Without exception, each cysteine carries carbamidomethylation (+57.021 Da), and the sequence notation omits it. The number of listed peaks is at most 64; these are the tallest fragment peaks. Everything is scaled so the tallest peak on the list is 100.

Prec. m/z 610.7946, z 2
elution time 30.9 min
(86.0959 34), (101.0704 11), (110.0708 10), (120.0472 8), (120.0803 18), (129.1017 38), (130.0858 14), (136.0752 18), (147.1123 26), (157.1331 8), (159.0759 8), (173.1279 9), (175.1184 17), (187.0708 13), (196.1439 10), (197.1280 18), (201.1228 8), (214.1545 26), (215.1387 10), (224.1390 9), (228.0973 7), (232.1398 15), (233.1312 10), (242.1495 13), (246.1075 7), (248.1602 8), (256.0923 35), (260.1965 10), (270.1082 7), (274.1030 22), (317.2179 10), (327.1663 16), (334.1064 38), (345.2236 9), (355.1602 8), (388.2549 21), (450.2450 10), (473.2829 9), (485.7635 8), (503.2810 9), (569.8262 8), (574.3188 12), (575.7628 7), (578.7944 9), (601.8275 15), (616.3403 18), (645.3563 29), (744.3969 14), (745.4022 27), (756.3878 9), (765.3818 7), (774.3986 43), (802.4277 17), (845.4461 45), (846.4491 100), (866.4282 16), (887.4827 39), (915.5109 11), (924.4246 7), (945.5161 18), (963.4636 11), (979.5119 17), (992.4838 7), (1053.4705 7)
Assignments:
147.1123	y1 +K
260.1965	y2 +I
317.2179	y3 +G
388.2549	y4 +A
503.2810	y5 +D
574.3188	y6 +A
645.3563	y7 +A
774.3986	y8 +E
887.4827	y9 +L
187.0708	b2 +DA
334.1064	b3 +M(+15.99)
129.1017	y1-H2O
130.0858	y1-NH3
756.3878	y8-H2O
270.1082	b3-CH4SO
159.0759	a2
578.7944	p-CH4SO²⁺
242.1495	int. AGI
86.0959	imm(L/I)
Match: DAM(+15.99)LEAADAGIK - firm
Mods: oxidation on M3 | Molecular formula: C50H85N13O20S | Calculated mass: 1219.5755 Da | Mass error: -0.7 ppm | Matched intensity: 35% | Backbone bonds with an ion: 10 of 11 | Protein: Succinate--CoA ligase [ADP-forming] subunit alpha (sucD, A0A0H5B3L8) | Location: 80-91 | Species: Prevotella intermedia | Neutral mass: 1219.575 Da | Order taken from the database: D1-A2

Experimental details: The sample material stems from Prevotella intermedia ATCC 25611 = DSM 20706. The study characterises C-terminal glycosylation and signal cleavage of type IX secretion system cargo proteins in Prevotella intermedia, which carry short or long C-terminal signal domains. Membrane and outer membrane vesicle fractions were partially deglycosylated, separated by SDS-PAGE into gel segments and analysed by LC-MS/MS; culture fluid proteins below 10 kDa were analysed to locate cleavage sites. Digested with trypsin. Instrument used: Orbitrap Fusion Lumos.